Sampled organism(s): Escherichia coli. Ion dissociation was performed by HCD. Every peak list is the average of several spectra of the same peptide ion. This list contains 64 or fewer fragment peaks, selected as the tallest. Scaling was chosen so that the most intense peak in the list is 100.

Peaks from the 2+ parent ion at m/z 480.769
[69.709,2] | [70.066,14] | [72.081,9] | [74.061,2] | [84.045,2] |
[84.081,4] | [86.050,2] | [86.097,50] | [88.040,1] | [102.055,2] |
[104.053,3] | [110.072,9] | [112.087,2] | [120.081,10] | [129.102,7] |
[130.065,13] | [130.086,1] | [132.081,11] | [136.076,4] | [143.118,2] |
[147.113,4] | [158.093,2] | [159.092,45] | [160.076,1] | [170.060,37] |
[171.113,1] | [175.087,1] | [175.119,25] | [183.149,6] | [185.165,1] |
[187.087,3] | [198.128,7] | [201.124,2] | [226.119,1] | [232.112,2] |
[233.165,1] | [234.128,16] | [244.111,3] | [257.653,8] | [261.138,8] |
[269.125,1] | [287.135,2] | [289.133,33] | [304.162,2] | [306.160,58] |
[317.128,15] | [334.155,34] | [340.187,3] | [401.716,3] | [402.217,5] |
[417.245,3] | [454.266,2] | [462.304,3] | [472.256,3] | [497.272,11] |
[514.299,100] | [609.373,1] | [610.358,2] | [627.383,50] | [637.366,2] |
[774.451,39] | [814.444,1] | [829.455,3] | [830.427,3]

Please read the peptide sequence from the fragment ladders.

Precursor neutral mass is 959.523 Da (m/z 480.769, charge state 2+).

Reading the y ions from the C-terminus, with water plus a proton (19.018) as the start:
y1 175.119: +156.101 = R
y2 304.162: +129.043 = E
y3 417.245: +113.083 = L/I
y4 514.299: +97.054 = P
y5 627.383: +113.084 = L/I
y6 774.451: +147.068 = F
Beyond the last y ion, up to the whole peptide (MH+): 186.08 = W

Spectrum assigned to WFIPLER (calc. 959.523 Da). Telling L from I takes more than these masses.

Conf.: 99%
Peaks accounted for: 70.066 is immonium P, 84.045 is immonium E-18, 86.097 is immonium L/I, 102.055 is immonium E, 112.087 is immonium R-17, 120.081 is immonium F, 158.093 is y1-17, 159.092 is immonium W, 175.119 is y1, 257.653 is y4^2, 287.135 is y2-17, 304.162 is y2, 306.160 is a2, 334.155 is b2, 340.187 is internal PLE, 417.245 is y3, 472.256 is prec-17^2, 497.272 is y4-17, 514.299 is y4, 609.373 is y5-18, 610.358 is y5-17, 627.383 is y5, 774.451 is y6